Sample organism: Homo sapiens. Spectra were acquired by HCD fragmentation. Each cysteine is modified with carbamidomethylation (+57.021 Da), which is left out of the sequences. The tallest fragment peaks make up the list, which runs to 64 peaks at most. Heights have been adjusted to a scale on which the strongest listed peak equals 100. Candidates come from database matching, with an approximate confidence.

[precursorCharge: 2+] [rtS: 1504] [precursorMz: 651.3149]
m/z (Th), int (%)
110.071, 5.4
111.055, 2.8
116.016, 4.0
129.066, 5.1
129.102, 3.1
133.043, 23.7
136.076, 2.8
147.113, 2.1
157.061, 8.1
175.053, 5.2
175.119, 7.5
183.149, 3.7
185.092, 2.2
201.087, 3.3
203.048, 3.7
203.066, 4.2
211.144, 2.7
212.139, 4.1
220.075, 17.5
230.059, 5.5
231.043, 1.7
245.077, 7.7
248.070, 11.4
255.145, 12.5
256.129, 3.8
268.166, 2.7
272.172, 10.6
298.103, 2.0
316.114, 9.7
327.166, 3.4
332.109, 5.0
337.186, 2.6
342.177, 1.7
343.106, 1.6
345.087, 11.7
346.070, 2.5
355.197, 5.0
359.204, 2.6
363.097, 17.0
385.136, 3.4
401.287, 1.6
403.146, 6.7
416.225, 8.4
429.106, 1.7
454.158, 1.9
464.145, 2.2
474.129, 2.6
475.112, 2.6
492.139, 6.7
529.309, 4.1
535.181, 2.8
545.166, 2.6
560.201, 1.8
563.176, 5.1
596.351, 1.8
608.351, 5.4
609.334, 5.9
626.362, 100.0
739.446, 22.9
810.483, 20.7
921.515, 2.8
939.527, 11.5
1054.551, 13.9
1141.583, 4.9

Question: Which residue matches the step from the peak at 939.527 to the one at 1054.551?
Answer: The gap comes to 115.024. The residue that fits is aspartate (D), residue mass 115.027.

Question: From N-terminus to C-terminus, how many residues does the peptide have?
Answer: Residues: 12.

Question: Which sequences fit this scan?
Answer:
1) CSDEALPLGSPR (99%)

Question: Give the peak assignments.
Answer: 626.362 is y6; 133.043 is a1; 739.446 is y7; 810.483 is y8; 220.075 is a2; 363.097 is b3; 1054.551 is y10; 255.145 is y2-17; 345.087 is b3-18; 939.527 is y9; 248.070 is b2; 272.172 is y2; 316.114 is int DEA; 416.225 is y4; 245.077 is int DE; 175.119 is y1; 492.139 is b4; 403.146 is int SDEA; 609.334 is y6-17; 230.059 is b2-18; 608.351 is y6-18; 563.176 is b5; 332.109 is int SDE; 355.197 is int PLGS; 1141.583 is y11; 203.066 is int SD; 529.309 is y5; 183.149 is int LP-28; 201.087 is int EA; 921.515 is y9-18; 535.181 is a5; 211.144 is int LP; 268.166 is int PLG; 474.129 is b4-18; 359.204 is y3; 545.166 is b5-18; 185.092 is int SP; 464.145 is a4; 298.103 is int DEA-18; 342.177 is y3-17

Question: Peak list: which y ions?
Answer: y1, y2, y3, y4, y5, y6, y7, y8, y9, y10 and y11.

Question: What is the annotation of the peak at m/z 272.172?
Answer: Identity of m/z 272.172: y2 - the last 2 residues (PR), charge 1+.